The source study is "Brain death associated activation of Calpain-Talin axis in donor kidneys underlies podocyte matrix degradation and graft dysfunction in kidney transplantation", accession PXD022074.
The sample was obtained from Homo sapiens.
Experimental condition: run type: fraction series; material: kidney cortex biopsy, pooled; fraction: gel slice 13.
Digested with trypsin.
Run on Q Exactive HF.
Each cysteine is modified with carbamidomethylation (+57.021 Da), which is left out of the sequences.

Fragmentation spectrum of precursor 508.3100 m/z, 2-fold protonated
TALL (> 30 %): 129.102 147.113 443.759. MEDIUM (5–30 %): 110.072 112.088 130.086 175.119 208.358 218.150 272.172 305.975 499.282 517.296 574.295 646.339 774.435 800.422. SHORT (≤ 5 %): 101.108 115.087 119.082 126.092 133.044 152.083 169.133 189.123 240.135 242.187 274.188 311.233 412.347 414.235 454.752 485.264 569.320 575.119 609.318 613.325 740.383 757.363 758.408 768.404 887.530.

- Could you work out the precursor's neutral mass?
  The expression (m/z − 1.00728) × 2 evaluates to 1014.605 Da.

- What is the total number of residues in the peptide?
  Peptide length = 9 residues.

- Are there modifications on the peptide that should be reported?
  Nope.

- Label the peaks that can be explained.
  101.11,a1+
129.10,y1-H2O+
130.09,y1-NH3+
147.11,y1+
218.15,y2+
242.19,b2+
499.28,y5-H2O+
517.30,y5+
646.34,y6+
774.44,y7+
887.53,y8+

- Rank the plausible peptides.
  KLKEVEAAK (confident)

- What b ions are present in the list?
  b2.